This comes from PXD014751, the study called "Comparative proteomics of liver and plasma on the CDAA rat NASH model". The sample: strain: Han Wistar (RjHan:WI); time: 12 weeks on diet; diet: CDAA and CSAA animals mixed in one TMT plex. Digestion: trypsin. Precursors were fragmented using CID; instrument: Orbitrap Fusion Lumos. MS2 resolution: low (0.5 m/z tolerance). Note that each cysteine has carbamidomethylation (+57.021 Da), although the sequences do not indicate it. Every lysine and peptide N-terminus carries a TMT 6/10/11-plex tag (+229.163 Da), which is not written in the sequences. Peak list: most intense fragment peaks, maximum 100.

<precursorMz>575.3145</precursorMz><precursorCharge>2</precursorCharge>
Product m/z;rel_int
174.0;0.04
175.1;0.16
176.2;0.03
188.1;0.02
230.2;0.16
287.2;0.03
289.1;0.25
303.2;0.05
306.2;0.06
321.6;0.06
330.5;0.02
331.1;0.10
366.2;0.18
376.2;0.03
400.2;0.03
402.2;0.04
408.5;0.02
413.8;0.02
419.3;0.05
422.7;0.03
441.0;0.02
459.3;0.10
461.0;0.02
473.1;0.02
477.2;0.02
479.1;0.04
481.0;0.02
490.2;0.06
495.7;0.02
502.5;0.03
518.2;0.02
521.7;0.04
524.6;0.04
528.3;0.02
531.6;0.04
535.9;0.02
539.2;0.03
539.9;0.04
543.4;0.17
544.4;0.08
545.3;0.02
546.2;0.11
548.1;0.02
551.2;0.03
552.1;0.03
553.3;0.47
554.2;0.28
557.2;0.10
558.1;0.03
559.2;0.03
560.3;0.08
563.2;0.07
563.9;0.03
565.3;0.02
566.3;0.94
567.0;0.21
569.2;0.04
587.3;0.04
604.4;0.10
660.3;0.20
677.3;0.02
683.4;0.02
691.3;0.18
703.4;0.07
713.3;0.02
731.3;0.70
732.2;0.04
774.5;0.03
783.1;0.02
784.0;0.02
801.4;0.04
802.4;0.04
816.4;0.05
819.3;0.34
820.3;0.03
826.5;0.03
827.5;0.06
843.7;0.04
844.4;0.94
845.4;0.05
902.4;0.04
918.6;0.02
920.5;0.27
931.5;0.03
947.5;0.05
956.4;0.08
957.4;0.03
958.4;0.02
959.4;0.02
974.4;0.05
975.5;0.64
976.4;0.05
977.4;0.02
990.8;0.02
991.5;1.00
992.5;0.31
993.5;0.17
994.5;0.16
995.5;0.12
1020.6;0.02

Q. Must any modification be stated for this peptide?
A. No, none.

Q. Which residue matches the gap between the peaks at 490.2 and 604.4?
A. It works out to 114.2, which fits asparagine (N) (residue mass 114.0).

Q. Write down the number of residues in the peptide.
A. The peptide has 8 residues.

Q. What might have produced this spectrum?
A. TQSNAIMR [0.99]

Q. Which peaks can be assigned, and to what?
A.
175.1 → y(1)
306.2 → y(2)
419.3 → y(3)
490.2 → y(4)
604.4 → y(5)
691.3 → y(6)
819.3 → y(7)
331.1 → b(1)
459.3 → b(2)
546.2 → b(3)
660.3 → b(4)
731.3 → b(5)
844.4 → b(6)
975.5 → b(7)
289.1 → y(2)-NH3
402.2 → y(3)-NH3
587.3 → y(5)-NH3
801.4 → y(7)-H2O
802.4 → y(7)-NH3
528.3 → b(3)-H2O
713.3 → b(5)-H2O
826.5 → b(6)-H2O
303.2 → a(1)
703.4 → a(5)
816.4 → a(6)
947.5 → a(7)
566.3 → precursor-H2O^2+
732.2 → b(5) isotope
820.3 → y(7) isotope
845.4 → b(6) isotope
976.4 → b(7) isotope

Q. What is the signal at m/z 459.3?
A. The peak at m/z 459.3 comes from b(2), that is, the first 2 residues (TQ), charge 1+.

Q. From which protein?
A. Glutathione S-transferase Mu 1 (Gstm1, P04905), residues 71 to 78; the same sequence is also encoded elsewhere (other genes: 2).